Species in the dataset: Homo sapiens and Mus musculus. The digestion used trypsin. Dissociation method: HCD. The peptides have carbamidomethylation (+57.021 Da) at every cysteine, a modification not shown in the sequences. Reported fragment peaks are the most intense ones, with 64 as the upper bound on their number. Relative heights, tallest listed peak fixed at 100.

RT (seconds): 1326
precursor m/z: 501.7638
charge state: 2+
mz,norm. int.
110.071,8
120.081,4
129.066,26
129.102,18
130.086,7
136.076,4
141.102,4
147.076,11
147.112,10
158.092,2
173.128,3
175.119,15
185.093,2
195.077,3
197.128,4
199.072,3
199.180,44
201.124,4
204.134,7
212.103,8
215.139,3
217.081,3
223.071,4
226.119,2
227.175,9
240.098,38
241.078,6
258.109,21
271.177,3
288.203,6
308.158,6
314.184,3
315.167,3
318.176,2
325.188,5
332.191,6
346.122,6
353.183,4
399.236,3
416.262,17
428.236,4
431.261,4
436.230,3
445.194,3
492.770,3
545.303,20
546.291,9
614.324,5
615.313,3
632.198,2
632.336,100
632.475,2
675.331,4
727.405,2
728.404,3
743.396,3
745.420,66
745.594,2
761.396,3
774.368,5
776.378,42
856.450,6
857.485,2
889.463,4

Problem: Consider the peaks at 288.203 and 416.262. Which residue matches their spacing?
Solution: The gap comes to 128.059. The residue that fits is glutamine (Q), residue mass 128.059.

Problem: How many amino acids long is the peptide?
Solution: It contains 8 residues.

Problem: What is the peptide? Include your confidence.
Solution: EQISEQLR 0.99

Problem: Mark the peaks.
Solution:
ion	m/z
y5	632.34
y6	745.42
b2-H2O	240.10
b2	258.11
y4	545.30
y3	416.26
y1	175.12
y7-NH3	856.45
y5-NH3(2+)	308.16
b2-NH3	241.08
y2	288.20
y5-H2O	614.32
b3-H2O	353.18
int(IS)	201.12
y7-H2O(2+)	428.24
int(IS-CO)	173.13
y5-NH3	615.31
int(SE)	217.08
int(SE-H2O)	199.07
y2-NH3	271.18
y3-NH3	399.24
y1-NH3	158.09
y6-H2O	727.41
Looks chimeric with: LITEDVQGK [z=2] - y1 147.11, y2 204.13, b2 227.18, y3 332.19, y4 431.26, y5 546.29, y6 675.33, y7 776.38, y8 889.46